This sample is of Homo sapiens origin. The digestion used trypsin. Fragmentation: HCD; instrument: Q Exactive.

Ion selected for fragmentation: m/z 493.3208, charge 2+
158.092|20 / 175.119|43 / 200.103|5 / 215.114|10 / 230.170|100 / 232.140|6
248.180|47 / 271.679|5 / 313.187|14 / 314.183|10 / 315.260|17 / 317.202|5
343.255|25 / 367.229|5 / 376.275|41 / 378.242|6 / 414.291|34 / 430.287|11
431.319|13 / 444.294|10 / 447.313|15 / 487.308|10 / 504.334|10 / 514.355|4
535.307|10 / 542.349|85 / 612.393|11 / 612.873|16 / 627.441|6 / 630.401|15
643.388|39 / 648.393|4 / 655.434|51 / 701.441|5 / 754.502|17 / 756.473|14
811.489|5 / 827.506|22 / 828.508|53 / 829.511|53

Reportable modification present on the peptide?
The answer is yes: a TMT 6/10/11-plex tag on the N-terminus.

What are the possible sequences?
- (tmt)-LAQLVGR | 0.99

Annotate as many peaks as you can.
158.09: y1-NH3, 175.12: y1, 200.10: AQ internal, 215.11: y2-NH3, 230.17: cleaved tag, 232.14: y2, 313.19: AQL internal, 314.18: y3-NH3, 315.26: a1, 343.26: b1, 414.29: b2, 444.29: y4, 514.36: a3, 542.35: b3, 627.44: a4, 643.39: y6, 655.43: b4, 754.50: b5

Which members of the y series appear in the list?
y1, y2, y4 and y6.

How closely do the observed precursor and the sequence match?
Computed m/z 493.3214, giving -1.3 ppm error.

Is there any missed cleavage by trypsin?
Zero missed sites.

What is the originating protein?
Frizzled-5 (FZD5, Q13467), residues 17 to 23 (shared; other genes: 1).